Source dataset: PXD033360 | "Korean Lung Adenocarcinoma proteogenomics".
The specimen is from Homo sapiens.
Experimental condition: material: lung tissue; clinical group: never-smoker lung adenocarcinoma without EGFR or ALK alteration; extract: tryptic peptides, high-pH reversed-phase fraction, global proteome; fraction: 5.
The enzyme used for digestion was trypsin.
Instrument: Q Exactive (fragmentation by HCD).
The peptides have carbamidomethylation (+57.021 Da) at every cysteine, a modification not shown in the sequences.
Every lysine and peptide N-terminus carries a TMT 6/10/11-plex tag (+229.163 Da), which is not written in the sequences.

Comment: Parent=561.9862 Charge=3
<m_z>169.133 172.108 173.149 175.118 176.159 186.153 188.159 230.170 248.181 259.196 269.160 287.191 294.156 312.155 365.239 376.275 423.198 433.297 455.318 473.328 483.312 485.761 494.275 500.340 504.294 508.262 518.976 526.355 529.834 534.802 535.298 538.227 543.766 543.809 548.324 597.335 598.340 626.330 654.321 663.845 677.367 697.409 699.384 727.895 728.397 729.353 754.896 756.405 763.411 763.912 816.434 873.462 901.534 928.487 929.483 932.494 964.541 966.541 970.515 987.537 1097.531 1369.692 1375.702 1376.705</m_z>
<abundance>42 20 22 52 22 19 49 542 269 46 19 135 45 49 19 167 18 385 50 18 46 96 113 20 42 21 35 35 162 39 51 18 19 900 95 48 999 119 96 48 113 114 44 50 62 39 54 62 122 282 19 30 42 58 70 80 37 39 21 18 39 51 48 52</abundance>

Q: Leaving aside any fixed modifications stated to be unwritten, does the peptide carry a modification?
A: None to report.

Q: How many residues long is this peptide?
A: 12 residues in total.

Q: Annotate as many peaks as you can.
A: 376.275 [y1] | 433.297 [y2] | 548.324 [y3] | 677.367 [y4] | 987.537 [y7] | 494.275 [y7 2+] | 543.809 [y8 2+] | 699.384 [y11 2+] | 287.191 [b1] | 483.312 [b3] | 598.340 [b4] | 697.409 [b5] | 504.294 [b8 2+] | 626.330 [b10 2+] | 816.434 [y5-NH3] | 873.462 [y6-NH3] | 970.515 [y7-NH3] | 485.761 [y7-NH3 2+] | 534.802 [y8-H2O 2+] | 535.298 [y8-NH3 2+] | 259.196 [a1] | 455.318 [a3] | 312.155 [int. PVD] | 230.170 [tag ion]

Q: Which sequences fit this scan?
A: GPVDVPGREDGK, probability 0.99